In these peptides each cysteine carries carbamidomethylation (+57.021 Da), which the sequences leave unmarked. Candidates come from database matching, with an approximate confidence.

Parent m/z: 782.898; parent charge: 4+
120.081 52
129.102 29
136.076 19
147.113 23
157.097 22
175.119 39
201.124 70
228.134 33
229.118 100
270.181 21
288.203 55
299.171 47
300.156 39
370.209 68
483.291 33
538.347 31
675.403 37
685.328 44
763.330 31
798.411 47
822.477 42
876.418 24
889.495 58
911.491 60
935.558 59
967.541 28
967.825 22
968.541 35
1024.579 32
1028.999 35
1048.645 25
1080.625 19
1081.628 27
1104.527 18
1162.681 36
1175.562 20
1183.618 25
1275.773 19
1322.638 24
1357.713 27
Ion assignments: [(120.08, "immonium F"), (175.12, "y1"), (201.12, "a2"), (228.13, "int LN"), (229.12, "b2"), (288.20, "y2"), (300.16, "b3"), (538.35, "y4"), (675.40, "y5"), (822.48, "y6"), (889.50, "y14^2+"), (935.56, "y7"), (1048.65, "y8"), (1162.68, "y9"), (1183.62, "y19^2+"), (1275.77, "y10")]
Candidate: VEAASGFTSEEKDPEEFLNILFHHILR (0.99)
Elemental formula: C142H214N36O44 | Protein: Ubiquitin carboxyl-terminal hydrolase CYLD (CYLD, Q9NQC7) | Residues: 669-695 | Species: Homo sapiens | Precursor neutral mass: 3127.563 Da

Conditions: Species sampled: Homo sapiens. Experimental condition: clinical group: histologically normal; time: adult; material: CD4+ T cells; extract: basic reversed-phase peptide fractionation; method: basic reversed-phase fractionation, LTQ Orbitrap Elite; fraction: 02. Proteins were digested with trypsin. Peptide fragmentation: HCD.